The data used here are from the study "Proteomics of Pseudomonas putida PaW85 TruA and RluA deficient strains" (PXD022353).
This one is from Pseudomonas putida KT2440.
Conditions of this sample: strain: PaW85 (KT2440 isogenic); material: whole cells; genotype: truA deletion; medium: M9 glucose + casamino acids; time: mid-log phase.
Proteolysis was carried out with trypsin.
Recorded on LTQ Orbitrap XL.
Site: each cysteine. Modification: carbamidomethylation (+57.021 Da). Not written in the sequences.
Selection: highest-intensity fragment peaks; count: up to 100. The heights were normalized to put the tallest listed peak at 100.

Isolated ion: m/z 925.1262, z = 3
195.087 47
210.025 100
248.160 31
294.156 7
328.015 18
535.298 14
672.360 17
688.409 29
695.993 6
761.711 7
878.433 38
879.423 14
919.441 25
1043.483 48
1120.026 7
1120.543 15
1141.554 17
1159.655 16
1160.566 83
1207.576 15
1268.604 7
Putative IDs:
#1 HGVQLIDAAYEAHEEHGEVPVMITK, high, 90%
Modifications: none
Chemical formula: C122H189N33O39S
Precursor mass error: +1.0 ppm
Intensity explained: 39%
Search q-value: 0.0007
Protein: Peptidase (ydcP, Q88H64)
Position in protein: 554-578
Species: Pseudomonas putida
Observed mass: 2772.357 Da
Stretches of unproven order: H1-G2, Q4-L5, I6-V19, P20-V21, M22-I23, T24-K25
Fragment annotation:
1043.483  b19^2
195.087  b2
248.160  y2
688.409  y6
919.441  prec-17^3
1141.554  b21^2
535.298  b5
294.156  b3